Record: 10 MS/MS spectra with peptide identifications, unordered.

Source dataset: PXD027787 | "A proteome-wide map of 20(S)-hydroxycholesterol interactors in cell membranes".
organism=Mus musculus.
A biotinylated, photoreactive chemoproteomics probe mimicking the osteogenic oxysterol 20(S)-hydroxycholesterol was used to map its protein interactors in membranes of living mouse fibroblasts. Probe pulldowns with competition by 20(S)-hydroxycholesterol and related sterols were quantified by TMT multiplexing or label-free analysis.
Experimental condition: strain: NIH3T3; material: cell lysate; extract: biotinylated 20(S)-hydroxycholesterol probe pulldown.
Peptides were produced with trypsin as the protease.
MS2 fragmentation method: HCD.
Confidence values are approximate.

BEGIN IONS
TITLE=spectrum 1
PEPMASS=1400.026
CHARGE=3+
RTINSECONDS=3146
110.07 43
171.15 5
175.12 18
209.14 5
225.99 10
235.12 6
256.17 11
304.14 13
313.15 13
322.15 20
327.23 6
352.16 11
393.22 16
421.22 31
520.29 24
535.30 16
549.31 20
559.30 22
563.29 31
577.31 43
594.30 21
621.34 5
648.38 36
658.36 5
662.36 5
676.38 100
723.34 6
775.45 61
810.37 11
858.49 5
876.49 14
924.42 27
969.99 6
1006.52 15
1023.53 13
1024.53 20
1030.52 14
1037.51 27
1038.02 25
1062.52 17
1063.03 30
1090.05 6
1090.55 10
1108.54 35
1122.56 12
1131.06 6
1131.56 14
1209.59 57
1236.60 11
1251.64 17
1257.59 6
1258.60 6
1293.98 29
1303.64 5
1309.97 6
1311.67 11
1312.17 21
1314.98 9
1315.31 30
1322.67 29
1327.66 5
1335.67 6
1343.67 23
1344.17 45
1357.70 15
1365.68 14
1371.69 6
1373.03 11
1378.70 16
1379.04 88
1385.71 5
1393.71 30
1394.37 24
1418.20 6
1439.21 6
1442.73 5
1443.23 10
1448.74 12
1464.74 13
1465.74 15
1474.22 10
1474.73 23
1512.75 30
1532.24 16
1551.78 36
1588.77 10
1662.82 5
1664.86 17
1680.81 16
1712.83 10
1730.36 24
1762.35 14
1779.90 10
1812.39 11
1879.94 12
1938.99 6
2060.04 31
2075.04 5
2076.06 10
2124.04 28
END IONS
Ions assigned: b7 = 676.38, b8 = 775.45, y11 = 1209.59, y25^2 iso1 = 1344.17, b6 = 577.31, immonium H = 110.07, a7 = 648.38, y15 = 1551.78, y10 = 1108.54, internal-PSHV = 421.22, internal-PTNLH = 563.29, y20-CH4SO = 2060.04, y36^3 iso1 = 1315.31, y20^2 iso1 = 1063.03, b14 = 1512.75, y13 = 1393.71, y12 = 1322.67, y20 = 2124.04, y9 = 1037.51, y8 = 924.42, b19^2 = 1038.02, internal-PSHVV = 520.29, y25^2 = 1343.67, y27^2 iso1 = 1474.73, b6-H2O = 559.30, y5 = 594.30, y25-CH4SO^2 iso1 = 1312.17, internal-PSH = 322.15, a6 = 549.31, y1 = 175.12, y16 = 1664.86, y20^2 = 1062.52, b12 = 1251.64, precursor-CH4SO^3 = 1378.70, y3 = 393.22, y14 iso1 = 1465.74, b9 = 876.49, y20-CH4SO^2 = 1030.52, y21^2 iso1 = 1131.56, b13 = 1365.68, b10 = 1023.53, y14 = 1464.74, internal-PTN = 313.15, internal-PSH-H2O = 304.14, y18 = 1879.94, b14-CH4SO = 1448.74, y7 = 810.37, y25-CH4SO^2 = 1311.67, b3 = 256.17, y27^2 = 1474.22, b19 iso1 = 2076.06, y36^3 = 1314.98, y6 = 723.34, internal-HP = 235.12, b23-H2O^2 = 1258.60, y21^2 = 1131.06, b7-H2O = 658.36, internal-PSHVVT = 621.34, b9-H2O = 858.49, b19 = 2075.04
What it could be:
1) AALPSHVVTM(+15.99)LDNFPTNLHPM(+15.99)SQLSAAITALNSESNFAR, 0.99
Protein: Citrate synthase, mitochondrial (Cs, Q9CZU6)
Residues: 145-183

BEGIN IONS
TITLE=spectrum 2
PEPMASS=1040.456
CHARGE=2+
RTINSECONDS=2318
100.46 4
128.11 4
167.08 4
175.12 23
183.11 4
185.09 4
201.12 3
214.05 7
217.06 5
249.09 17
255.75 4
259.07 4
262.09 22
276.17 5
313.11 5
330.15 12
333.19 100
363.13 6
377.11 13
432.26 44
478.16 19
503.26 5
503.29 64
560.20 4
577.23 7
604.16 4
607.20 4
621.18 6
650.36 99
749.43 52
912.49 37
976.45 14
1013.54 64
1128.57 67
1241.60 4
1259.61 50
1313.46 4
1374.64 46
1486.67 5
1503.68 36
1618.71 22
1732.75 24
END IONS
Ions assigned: y3 = 333.19, y6 = 650.36, y10 = 1128.57, y5 = 503.29, y9 = 1013.54, y7 = 749.43, y11 = 1259.61, y12 = 1374.64, y4 = 432.26, y8 = 912.49, y13 = 1503.68, y15 = 1732.75, y1 = 175.12, y14 = 1618.71, internal-M(+15.99)N = 262.09, internal-TM(+15.99)ND = 478.16, internal-TM(+15.99) = 249.09, internal-M(+15.99)ND = 377.11, b3-H2O = 330.15, b5 = 577.23, internal-TM(+15.99)N = 363.13, y2 = 276.17, b11-H2O = 1313.46, y11-H2O = 1241.60, b2-H2O = 183.11, b5-NH3 = 560.20, b2 = 201.12
What it could be:
1) VTM(+15.99)NDEDMDTYVFAVGTR, 0.99
Protein: PAT complex subunit CCDC47 (Ccdc47, Q9D024)
Residues: 249-266

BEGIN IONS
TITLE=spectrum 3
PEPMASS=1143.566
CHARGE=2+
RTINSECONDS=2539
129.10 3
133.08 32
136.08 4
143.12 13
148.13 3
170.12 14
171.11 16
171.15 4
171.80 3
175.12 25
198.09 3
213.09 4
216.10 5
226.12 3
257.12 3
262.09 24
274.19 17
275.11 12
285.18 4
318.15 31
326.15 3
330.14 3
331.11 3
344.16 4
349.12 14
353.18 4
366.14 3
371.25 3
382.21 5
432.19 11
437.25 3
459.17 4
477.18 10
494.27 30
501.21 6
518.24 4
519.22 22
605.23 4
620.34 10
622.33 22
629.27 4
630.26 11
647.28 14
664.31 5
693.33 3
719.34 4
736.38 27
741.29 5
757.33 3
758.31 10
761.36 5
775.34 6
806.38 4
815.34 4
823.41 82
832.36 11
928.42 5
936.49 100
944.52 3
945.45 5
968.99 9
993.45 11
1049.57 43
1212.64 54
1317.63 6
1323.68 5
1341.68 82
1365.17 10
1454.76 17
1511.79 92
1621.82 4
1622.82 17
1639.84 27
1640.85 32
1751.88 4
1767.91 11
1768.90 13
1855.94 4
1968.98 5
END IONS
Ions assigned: y8 = 936.49, y13 = 1511.79, y11 = 1341.68, y7 = 823.41, y10 = 1212.64, y9 = 1049.57, y14 iso1 = 1640.85, b3 = 318.15, y4 = 494.27, y14 = 1639.84, y6 = 736.38, y1 = 175.12, internal-M(+15.99)N = 262.09, b5 = 519.22, y5 = 622.33, y2 = 274.19, y14-NH3 = 1622.82, y12 = 1454.76, b2 = 171.11, internal-M(+15.99)NS = 349.12, b6 = 647.28, a2 = 143.12, y15 iso1 = 1768.90, b4 = 432.19, b6-NH3 = 630.26, b8 = 832.36, y15 = 1767.91, internal-M(+15.99)NSQ = 477.18, b7-NH3 = 758.31, b5-H2O = 501.21, b7 = 775.34, y17 = 1968.98, b9-NH3 = 928.42, y11-H2O = 1323.68, internal-SQ = 216.10, b9 = 945.45, y14-H2O = 1621.82, b6-H2O = 629.27, immonium Y = 136.08, y6-NH3 = 719.34, y7-NH3 = 806.38, internal-SQQ = 344.16, b8-NH3 = 815.34, internal-M(+15.99)NS-H2O = 331.11, internal-SQQ-H2O = 326.15, internal-SQ-H2O = 198.09, b7-H2O = 757.33, internal-NSQ = 330.14, internal-QQ = 257.12, y3 = 437.25
What it could be:
1) AVM(+15.99)NSQQGIEYILSNQGYVR, 0.99
Protein: Inverted formin-2 (Inf2, Q0GNC1)
Residues: 107-126

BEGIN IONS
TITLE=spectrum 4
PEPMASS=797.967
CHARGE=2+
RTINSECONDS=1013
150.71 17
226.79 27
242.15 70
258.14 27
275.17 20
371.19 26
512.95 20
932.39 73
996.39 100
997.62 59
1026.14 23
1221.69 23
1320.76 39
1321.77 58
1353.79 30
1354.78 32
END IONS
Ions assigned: b2 = 242.15, y9 = 997.62, b12 iso1 = 1321.77, b12 = 1320.76, y12 iso1 = 1354.78, y12 = 1353.79, y2-NH3 = 258.14, b3 = 371.19, b11 = 1221.69, y2 = 275.17
What it could be:
1) LQEQVLSRPAVVQK, 0.90
Protein: Large ribosomal subunit protein bL28m (Mrpl28, Q9D1B9)
Residues: 238-251

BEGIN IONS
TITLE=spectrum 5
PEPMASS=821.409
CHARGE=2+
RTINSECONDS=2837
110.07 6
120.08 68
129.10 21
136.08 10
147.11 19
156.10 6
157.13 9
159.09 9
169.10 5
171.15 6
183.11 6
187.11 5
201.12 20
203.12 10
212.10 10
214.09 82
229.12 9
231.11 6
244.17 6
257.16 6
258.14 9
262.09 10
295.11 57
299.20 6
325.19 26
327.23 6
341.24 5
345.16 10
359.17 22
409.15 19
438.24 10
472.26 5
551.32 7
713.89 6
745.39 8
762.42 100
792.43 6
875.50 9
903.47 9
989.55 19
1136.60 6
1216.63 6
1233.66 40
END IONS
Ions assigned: y6 = 762.42, immonium F = 120.08, b2 = 295.11, y10 = 1233.66, internal-NLP = 325.19, internal-NPF = 359.17, y1-H2O = 129.10, b3 = 409.15, y8 = 989.55, y1 = 147.11, y3 = 438.24, internal-M(+15.99)N = 262.09, b3-CH4SO = 345.16, internal-NP = 212.10, immonium Y = 136.08, y2-NH3 = 258.14, y7 = 875.50, y6-NH3 = 745.39, y4 = 551.32, b2-CH4SO = 231.11, y10-NH3 = 1216.63, y2-H2O = 257.16, internal-PFNL = 472.26
What it could be:
1) FM(+15.99)NPFNLPNLYQK, 0.99
Protein: Stress-induced-phosphoprotein 1 (Stip1, Q60864)
Residues: 124-136

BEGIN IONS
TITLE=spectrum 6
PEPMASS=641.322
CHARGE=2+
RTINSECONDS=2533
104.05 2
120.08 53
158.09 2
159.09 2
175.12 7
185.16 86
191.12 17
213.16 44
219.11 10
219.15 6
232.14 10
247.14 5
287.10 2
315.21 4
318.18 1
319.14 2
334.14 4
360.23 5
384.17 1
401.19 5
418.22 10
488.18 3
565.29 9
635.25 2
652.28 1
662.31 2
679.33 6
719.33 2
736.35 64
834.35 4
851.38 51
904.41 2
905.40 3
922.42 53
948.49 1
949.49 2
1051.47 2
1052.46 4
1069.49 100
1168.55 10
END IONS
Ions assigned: y9 = 1069.49, a2 = 185.16, y6 = 736.35, immonium F = 120.08, y8 = 922.42, y7 = 851.38, b2 = 213.16, internal-FA-CO = 191.12, y10 = 1168.55, y3 = 418.22, y2 = 232.14, internal-FA = 219.11, y4 = 565.29, y1 = 175.12, y5 = 679.33, internal-VF-CO = 219.15, internal-VF = 247.14, y3-NH3 = 401.19, b3 = 360.23, internal-FAD = 334.14, y7-NH3 = 834.35, y9-NH3 = 1052.46, y8-NH3 = 905.40, internal-GNF = 319.14, y9-H2O = 1051.47, internal-DGN = 287.10, y8-H2O = 904.41, y5-NH3 = 662.31, y6-NH3 = 719.33, immonium W = 159.09, y1-NH3 = 158.09, internal-VFA = 318.18
What it could be:
1) IVFADGNFWGR, 0.99
Protein: Ornithine aminotransferase, mitochondrial (Oat, P29758)
Residues: 170-180

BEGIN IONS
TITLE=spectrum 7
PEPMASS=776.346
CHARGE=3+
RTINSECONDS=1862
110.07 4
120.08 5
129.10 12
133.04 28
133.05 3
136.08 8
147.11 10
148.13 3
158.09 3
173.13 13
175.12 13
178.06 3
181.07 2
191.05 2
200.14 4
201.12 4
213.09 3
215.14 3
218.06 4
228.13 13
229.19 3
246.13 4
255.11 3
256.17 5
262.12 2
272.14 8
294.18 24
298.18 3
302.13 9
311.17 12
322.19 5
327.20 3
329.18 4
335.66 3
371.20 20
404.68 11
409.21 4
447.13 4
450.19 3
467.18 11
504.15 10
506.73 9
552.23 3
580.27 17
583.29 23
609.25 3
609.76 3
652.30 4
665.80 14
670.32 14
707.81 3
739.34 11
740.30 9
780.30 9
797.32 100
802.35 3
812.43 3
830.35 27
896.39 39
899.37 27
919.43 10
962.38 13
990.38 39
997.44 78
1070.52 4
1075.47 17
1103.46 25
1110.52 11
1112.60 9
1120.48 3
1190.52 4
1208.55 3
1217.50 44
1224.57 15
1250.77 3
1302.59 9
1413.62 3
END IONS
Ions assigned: y7 = 797.32, y9 = 997.44, b10 = 1217.50, y8 = 896.39, b8 = 990.38, immonium C(cam) = 133.04, b7 = 830.35, b9 = 1103.46, y2 = 294.18, b5 = 583.29, b3 = 371.20, y5 = 580.27, a9 = 1075.47, y11 = 1224.57, b11^2 = 665.80, b6 = 670.32, internal-TV-CO = 173.13, internal-IN = 228.13, a8 = 962.38, internal-NIT-H2O = 311.17, y1-H2O = 129.10, y10 = 1110.52, y1 = 147.11, y7-NH3 = 780.30, y6 = 740.30, b2 = 272.14, immonium F = 120.08, internal-IN-CO = 200.14, b6-H2O = 652.30, internal-C(+57.02)GND = 447.13, internal-GC(+57.02) = 218.06, y3 = 409.21, internal-TV = 201.12, internal-NIT = 329.18, b10^2 iso1 = 609.76, b2-NH3 = 255.11, internal-PD = 213.09, b12-NH3^2 = 707.81, a7 = 802.35, b10^2 = 609.25, b12-H2O = 1413.62, b9^2 = 552.23, internal-IT = 215.14, b6^2 = 335.66
What it could be:
1) DRVPDSC(+57.02)C(+57.02)INITVGC(+57.02)GNDFK, 0.99
Protein: CD63 antigen (Cd63, P41731)
Residues: 163-182

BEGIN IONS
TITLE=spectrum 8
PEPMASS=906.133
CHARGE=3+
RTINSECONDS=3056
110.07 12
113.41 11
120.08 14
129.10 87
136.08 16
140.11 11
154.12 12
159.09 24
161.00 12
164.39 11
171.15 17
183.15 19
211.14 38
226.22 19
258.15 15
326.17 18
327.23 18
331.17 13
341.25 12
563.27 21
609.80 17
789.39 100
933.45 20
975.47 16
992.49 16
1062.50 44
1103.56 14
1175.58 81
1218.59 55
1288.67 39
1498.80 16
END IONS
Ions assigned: b7 = 789.39, y1-H2O = 129.10, y10 = 1175.58, b10 = 1218.59, y9 = 1062.50, y11 = 1288.67, internal-PL = 211.14, immonium W = 159.09, y5 = 563.27, y8 = 933.45, internal-PL-CO = 183.15, internal-DPL = 326.17, b10^2 = 609.80, y13 = 1498.80, b8 = 975.47, y2-H2O = 258.15, b9 = 1103.56, immonium F = 120.08, b3 = 331.17
What it could be:
1) SSRPVFDWKDPLILEEQLTADEK, 0.90
Protein: Glutaryl-CoA dehydrogenase, mitochondrial (Gcdh, Q60759)
Residues: 43-65

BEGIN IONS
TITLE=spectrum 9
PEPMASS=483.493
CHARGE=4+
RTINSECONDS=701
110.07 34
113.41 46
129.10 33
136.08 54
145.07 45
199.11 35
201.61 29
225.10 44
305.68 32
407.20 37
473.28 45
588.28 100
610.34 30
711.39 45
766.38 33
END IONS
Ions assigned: b5 = 588.28, immonium Y = 136.08, y5 = 473.28, y7 = 711.39, b2 = 225.10, b4-H2O = 407.20, internal-PT = 199.11, immonium H = 110.07, y6 = 610.34
What it could be:
1) SHSLYPEPTAHTHGAGLR, 0.90
Protein: Zinc transporter ZIP3 (Slc39a3, Q99K24)
Residues: 144-161

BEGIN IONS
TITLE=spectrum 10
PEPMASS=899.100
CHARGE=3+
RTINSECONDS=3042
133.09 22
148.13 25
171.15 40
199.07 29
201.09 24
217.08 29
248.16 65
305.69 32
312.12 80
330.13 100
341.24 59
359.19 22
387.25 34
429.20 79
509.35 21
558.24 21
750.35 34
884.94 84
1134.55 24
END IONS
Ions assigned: b3 = 330.13, b3-H2O = 312.12, b4 = 429.20, y2 = 248.16, y7 = 750.35, internal-SE-H2O = 199.07, internal-SE = 217.08, b2 = 201.09, y3-H2O = 359.19, b5 = 558.24
What it could be:
1) (+42.01)-ASEVEEQIPVREEFFLC(+57.02)GGVETK, 0.90
Protein: Lipid droplet-associated hydrolase (Ldah, Q8BVA5)
Residues: 2-24